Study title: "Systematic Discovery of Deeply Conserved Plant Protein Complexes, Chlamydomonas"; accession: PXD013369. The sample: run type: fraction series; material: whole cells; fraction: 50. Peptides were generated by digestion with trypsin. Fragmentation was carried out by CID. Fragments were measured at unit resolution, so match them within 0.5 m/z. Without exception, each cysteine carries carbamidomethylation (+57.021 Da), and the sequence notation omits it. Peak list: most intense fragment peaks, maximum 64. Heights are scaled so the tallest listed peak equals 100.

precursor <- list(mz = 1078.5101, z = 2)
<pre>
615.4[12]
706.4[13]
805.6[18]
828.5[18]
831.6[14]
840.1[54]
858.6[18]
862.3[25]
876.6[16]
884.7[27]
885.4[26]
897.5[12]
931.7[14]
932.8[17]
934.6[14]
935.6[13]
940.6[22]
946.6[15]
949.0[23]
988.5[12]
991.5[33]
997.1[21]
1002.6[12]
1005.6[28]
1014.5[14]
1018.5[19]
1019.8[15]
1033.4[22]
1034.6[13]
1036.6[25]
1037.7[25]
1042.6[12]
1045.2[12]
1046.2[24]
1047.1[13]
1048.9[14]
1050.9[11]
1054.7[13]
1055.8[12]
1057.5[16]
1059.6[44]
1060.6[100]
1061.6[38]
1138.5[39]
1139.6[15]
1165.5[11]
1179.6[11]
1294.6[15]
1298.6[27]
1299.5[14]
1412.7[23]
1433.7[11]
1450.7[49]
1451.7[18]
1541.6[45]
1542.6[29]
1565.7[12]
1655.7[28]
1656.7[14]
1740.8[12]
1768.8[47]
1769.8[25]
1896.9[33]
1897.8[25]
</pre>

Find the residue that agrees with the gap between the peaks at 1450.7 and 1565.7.
Delta = 115.0; match: aspartate (D) (residue mass 115.0).

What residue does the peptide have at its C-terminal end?
Lysine (K)

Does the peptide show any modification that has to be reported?
None to report.

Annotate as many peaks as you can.
615.4 = y5, 858.6 = y7, 1018.5 = y8, 1165.5 = y9, 1294.6 = y10, 1450.7 = y11, 1565.7 = y12, 840.1 = y13^2, 897.5 = y14^2, 997.1 = y16^2, 706.4 = b6, 862.3 = b7, 991.5 = b8, 1138.5 = b9, 1298.6 = b10, 1412.7 = b11, 1541.6 = b12, 1655.7 = b13, 828.5 = b13^2, 1768.8 = b14, 1896.9 = b15, 949.0 = b15^2, 1005.6 = b16^2, 1433.7 = y11-NH3, 1740.8 = a14, 1139.6 = b9 isotope, 1299.5 = b10 isotope, 1451.7 = y11 isotope, 1542.6 = b12 isotope, 1656.7 = b13 isotope, 1769.8 = b14 isotope, 1897.8 = b15 isotope

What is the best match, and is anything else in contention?
YQADIDREFCNENLQLK, high, 99%